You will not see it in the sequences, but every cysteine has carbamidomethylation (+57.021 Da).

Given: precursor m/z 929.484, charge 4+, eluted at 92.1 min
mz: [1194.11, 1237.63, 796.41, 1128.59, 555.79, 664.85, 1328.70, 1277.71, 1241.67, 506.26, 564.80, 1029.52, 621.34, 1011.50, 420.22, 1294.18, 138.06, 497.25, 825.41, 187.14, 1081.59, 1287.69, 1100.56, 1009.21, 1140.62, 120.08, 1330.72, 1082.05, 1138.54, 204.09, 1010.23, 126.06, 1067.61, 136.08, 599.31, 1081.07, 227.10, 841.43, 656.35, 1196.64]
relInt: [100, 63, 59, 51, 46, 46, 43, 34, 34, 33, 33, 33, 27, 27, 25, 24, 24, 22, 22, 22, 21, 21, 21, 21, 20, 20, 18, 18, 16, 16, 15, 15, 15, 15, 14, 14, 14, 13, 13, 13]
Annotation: F immonium at 120.08 | internal PE at 227.10 | y3 at 420.22 | b10-H2O^2 at 506.26 | b11-H2O^2 at 555.79 | b11^2 at 564.80 | b12^2 at 621.34 | b13^2 at 664.85 | y22^3 at 796.41 | y23^3 at 825.41 | b8 at 841.43 | b10-H2O at 1011.50 | b10 at 1029.52 | y20^2 at 1081.07 | b11 at 1128.59 | y10 at 1140.62 | y22^2 at 1194.11 | y23^2 at 1237.63 | b12 at 1241.67 | y11 at 1287.69 | b13 at 1328.70
First choice: RLPSGLGCSTVLSPEGSAQFAAQIFGLSNHLVWSK, fairly high
Modified residues: only the fixed ones; Calculated monoisotopic mass: 3713.8988 Da; Explained intensity: 68%; Bonds covered: 9 of 34; Protein: Bifunctional phosphoribosylaminoimidazole carboxylase/phosphoribosylaminoimidazole succinocarboxamide synthetase (PAICS, P22234); Position in protein: 367-401; Neutral mass: 3713.907 Da; Residues whose order the peaks leave open: R1-C8, S9-T10, P14-E15, G16-I24, G26-V32, W33-K35

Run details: The biological material was derived from Homo sapiens. Conditions of this sample: strain: Jurkat; extract: K-GG peptide immunoprecipitation; method: SILAC triple labelling (light/medium/heavy), basic reversed-phase fractionation; fraction: basic reversed-phase fraction 6. The fragments were produced by HCD.